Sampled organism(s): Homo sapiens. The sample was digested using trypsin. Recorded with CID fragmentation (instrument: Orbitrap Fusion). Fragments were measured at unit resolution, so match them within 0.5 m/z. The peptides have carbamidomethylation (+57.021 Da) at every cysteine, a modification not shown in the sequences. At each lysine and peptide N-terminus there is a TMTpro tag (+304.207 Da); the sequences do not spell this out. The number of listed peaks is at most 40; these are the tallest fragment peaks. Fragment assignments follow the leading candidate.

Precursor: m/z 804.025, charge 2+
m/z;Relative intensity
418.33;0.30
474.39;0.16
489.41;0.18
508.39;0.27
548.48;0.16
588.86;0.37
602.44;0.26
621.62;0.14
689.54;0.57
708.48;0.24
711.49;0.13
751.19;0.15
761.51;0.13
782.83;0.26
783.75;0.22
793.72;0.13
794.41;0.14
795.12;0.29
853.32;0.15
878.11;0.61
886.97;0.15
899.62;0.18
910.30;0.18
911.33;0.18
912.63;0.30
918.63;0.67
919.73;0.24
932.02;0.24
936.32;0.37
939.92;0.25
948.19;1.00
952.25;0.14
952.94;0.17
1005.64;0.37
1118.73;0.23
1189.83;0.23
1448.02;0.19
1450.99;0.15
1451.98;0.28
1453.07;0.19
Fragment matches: y2 = 508.39; y3 = 621.62; y4 = 708.48; y6 = 918.63; y7 = 1005.64; y8 = 1118.73; y9 = 1189.83; b1 = 418.33; b2 = 489.41; b3 = 602.44; b4 = 689.54; b6 = 899.62; p-H2O^2+ = 795.12; y6 13C = 919.73
Interpretation: LALSPLSLGK [0.99]
Modifications: only the fixed ones | Theoretical neutral mass: 1606.0315 Da | Bonds covered: 7 of 9 | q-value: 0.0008 | Source protein: Centromere protein F (CENPF, P49454) | Location: 3020-3029 | Observed mass: 1606.035 Da | Order taken from the database: P5-L6, G9-K10